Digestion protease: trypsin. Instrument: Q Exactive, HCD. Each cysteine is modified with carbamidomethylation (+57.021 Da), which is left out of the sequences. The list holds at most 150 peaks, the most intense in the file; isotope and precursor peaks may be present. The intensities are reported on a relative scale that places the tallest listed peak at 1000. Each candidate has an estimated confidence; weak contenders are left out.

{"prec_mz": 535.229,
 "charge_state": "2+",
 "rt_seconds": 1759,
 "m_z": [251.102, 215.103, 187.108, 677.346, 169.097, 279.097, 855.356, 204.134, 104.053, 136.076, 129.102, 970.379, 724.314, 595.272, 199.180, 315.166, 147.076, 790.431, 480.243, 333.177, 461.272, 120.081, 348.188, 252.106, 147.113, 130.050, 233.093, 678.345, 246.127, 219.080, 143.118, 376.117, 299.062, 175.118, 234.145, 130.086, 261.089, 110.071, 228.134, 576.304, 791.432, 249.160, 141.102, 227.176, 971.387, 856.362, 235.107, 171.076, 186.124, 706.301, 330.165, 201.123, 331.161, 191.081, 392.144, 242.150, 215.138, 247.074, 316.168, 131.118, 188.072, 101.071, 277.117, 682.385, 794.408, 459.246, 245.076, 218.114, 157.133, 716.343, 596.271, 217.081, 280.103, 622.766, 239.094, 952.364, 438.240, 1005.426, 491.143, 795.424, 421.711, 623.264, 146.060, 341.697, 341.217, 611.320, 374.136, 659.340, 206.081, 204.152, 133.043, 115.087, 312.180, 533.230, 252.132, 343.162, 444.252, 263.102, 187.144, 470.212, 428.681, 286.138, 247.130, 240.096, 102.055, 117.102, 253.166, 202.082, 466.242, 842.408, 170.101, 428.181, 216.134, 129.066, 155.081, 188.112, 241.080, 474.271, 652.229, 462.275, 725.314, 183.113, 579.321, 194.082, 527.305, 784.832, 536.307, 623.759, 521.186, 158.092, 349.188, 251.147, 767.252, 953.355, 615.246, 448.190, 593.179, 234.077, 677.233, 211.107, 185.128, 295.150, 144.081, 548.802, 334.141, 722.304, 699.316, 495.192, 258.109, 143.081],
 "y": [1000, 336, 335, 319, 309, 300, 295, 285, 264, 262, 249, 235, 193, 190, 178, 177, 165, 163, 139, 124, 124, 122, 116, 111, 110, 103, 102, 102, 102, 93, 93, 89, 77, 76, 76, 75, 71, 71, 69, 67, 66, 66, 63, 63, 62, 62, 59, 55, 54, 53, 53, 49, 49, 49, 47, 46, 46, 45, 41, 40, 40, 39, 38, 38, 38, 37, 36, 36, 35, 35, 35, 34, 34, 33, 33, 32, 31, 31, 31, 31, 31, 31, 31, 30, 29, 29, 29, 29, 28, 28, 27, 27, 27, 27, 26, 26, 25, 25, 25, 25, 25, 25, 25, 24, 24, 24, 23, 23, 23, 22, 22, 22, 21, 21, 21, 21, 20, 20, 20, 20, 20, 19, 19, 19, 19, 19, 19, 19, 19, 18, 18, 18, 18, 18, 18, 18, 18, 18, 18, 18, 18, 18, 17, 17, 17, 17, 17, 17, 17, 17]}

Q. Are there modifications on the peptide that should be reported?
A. No reportable modification.

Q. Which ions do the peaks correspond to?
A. 215.10 (b2), 187.11 (a2), 855.36 (y7), 204.13 (y2), 104.05 (M immonium), 129.10 (y1-18), 970.38 (y8), 724.31 (y6), 595.27 (y5), 315.17 (y3-18), 480.24 (y4), 333.18 (y3), 120.08 (F immonium), 147.11 (y1), 376.12 (int(DME)), 130.09 (y1-17), 971.39 (y8 isotope), 856.36 (y7 isotope), 186.12 (y2-18), 706.30 (y6-18), 392.14 (int(EDF)), 316.17 (y3-18 isotope), 596.27 (y5 isotope), 952.36 (y8-18), 491.14 (int(DMED)), 374.14 (int(EDF-18)), 102.06 (E immonium), 428.18 (y7^2+), 188.11 (a2 isotope), 725.31 (y6 isotope), 521.19 (int(EDFE)), 953.36 (y8-17), 334.14 (int(FEG))

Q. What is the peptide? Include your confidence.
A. VDMEDFEGK, probability 99%

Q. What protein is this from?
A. Microfibril-associated glycoprotein 4 isoform X1 (LOC106591551, A0ABM3EE87), residues 116 to 124; the same sequence is also encoded elsewhere (other genes: 1).

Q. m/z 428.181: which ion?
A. The m/z 428.181 peak is y7^2+, meaning the last 7 residues (MEDFEGK), charge 2+.

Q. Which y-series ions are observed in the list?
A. y1, y2, y3, y4, y5, y6, y7 and y8.